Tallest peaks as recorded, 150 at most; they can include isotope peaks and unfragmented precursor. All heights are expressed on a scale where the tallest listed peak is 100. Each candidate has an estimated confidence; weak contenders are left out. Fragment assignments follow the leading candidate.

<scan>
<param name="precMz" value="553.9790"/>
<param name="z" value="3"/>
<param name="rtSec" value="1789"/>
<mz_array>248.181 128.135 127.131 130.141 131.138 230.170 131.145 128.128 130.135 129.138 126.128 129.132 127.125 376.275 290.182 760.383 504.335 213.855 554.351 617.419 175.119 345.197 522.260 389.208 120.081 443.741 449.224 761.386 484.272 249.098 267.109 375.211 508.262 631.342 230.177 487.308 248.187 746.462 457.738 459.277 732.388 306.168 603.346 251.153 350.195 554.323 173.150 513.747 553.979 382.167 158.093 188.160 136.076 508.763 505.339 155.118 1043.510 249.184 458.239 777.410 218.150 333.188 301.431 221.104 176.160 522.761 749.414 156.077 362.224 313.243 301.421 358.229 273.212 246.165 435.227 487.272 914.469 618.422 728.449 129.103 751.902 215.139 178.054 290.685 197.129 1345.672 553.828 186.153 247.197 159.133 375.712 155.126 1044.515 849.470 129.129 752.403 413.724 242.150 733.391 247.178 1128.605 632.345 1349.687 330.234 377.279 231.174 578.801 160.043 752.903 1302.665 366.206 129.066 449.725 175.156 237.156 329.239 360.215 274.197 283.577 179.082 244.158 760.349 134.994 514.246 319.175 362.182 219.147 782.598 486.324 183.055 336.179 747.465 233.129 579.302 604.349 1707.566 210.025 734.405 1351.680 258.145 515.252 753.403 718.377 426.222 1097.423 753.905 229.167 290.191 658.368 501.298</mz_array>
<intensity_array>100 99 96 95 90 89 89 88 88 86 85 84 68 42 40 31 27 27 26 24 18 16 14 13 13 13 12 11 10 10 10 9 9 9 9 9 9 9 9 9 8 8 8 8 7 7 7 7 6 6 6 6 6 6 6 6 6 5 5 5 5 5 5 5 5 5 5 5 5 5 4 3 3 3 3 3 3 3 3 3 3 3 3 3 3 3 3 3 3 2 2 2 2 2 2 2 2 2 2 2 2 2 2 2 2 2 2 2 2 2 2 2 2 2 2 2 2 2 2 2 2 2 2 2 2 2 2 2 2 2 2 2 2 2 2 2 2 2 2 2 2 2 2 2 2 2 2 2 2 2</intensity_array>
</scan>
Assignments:
  120.081 immonium F
  126.128 reporter ion
  127.125 reporter ion
  127.131 reporter ion
  128.128 reporter ion
  128.135 reporter ion
  129.129 reporter ion
  129.132 reporter ion
  129.138 reporter ion
  130.135 reporter ion
  130.141 reporter ion
  131.138 reporter ion
  131.145 reporter ion
  230.170 intact tag
  231.174 intact tag M+1
  242.150 b2-H2O(2+)
  244.158 y2-NH3(2+)
  251.153 b2(2+)
  345.197 b1
  376.275 y1
  377.279 y1 M+1
  389.208 b4(2+)
  449.224 b5-NH3(2+)
  449.725 b5-NH3(2+) M+1
  457.738 b5(2+)
  458.239 b5(2+) M+1
  484.272 b2-NH3
  486.324 y2-H2O
  487.308 y2-NH3
  501.298 b2
  504.335 y2
  505.339 y2 M+1
  513.747 b6-NH3(2+)
  514.246 b6-NH3(2+) M+1
  522.260 b6(2+)
  522.761 b6(2+) M+1
  553.979 parent(3+)
  578.801 b7(2+)
  579.302 b7(2+) M+1
  617.419 y3
  618.422 y3 M+1
  631.342 b3-NH3
  632.345 b3-NH3 M+1
  658.368 y8(2+)
  728.449 y4-H2O
  746.462 y4
  747.465 y4 M+1
  749.414 a4
  760.383 b4-NH3
  761.386 b4-NH3 M+1
  777.410 b4
  914.469 b5
  1043.510 b6
  1044.515 b6 M+1
Best candidate: (+229.16)-DRFEHELQK(+229.16)
Est. probability: 0.99
Molecular formula: C68[13C]8H120N18[15N]2O21; Theoretical neutral mass: 1658.9146 Da; Mass error: +0.3 ppm; Share of listed intensity explained: 72%; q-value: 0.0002; Species: Mus musculus; Neutral mass: 1658.915 Da; Residues the ladder does not order: F3-E4

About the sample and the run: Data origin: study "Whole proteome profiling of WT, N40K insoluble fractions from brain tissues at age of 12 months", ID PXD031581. Sample organism: Mus musculus. The sample: run type: fraction series; material: hippocampus; time: 12 months of age; extract: RIPA-insoluble fraction (8 M urea, 2% SDS); tmt mix: wild type and N40K transgenic; fraction: 33. Digestion enzyme: trypsin. Fragment spectra were generated by HCD and measured on Q Exactive HF.